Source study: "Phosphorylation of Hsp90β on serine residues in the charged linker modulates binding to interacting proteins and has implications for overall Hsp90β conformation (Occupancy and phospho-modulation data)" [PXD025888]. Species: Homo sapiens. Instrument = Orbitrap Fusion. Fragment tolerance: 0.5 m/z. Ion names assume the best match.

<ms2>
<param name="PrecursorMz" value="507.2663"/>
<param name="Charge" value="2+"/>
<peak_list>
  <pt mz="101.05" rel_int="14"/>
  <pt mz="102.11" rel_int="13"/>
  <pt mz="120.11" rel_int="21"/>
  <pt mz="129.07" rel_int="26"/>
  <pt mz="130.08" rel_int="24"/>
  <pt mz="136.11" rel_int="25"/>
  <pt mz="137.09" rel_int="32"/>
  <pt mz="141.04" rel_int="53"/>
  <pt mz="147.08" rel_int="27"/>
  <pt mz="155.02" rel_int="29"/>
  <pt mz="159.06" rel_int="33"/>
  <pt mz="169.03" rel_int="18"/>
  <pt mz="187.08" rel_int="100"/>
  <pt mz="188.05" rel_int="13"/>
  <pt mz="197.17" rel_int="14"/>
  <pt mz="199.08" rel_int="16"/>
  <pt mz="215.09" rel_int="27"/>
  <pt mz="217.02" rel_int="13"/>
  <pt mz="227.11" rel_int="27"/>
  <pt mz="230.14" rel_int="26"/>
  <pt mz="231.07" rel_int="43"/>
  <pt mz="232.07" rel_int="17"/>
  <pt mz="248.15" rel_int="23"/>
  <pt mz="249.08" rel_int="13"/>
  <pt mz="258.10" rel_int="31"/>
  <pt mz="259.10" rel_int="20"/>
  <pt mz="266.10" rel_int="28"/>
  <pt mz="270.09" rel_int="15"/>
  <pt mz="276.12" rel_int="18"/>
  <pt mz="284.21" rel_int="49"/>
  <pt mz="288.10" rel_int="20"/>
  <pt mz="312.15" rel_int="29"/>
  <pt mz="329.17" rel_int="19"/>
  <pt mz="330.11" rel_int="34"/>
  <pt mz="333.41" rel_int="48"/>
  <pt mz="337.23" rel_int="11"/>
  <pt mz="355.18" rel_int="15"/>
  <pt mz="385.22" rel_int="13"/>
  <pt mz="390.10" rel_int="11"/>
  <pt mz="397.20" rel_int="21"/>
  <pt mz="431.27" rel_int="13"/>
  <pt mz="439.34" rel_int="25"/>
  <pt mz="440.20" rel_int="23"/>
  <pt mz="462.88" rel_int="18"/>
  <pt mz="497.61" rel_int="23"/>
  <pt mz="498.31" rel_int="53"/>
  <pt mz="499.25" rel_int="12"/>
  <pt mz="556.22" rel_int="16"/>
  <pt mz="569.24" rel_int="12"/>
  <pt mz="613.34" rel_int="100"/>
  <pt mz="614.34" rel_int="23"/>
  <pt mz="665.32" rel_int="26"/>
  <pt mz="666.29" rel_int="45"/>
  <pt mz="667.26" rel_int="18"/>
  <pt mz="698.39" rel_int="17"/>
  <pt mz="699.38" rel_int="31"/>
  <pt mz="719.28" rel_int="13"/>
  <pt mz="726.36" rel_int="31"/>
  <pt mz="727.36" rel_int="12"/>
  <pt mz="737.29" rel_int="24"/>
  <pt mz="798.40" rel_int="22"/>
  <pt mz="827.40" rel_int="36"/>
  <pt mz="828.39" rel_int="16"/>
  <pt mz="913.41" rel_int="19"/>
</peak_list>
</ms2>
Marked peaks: 137.09 y(1)-H2O, 155.02 y(1), 159.06 a(2), 169.03 b(2)-H2O, 187.08 b(2), 270.09 b(3)-H2O, 284.21 y(2), 288.10 b(3), 397.20 y(3), 613.34 y(5), 614.34 y(5) M+1, 726.36 y(6), 727.36 y(6) M+1, 827.40 y(7), 828.39 y(7) M+1
Call: ADTIDTIEK(+8.01)
Conf.: 99%
Molecular formula: C36[13C]6H72N8[15N]2O18
Theoretical neutral mass: 1012.5168 Da
Share of listed intensity explained: 32%
Protein's organism: Homo sapiens
Observed mass: 1012.518 Da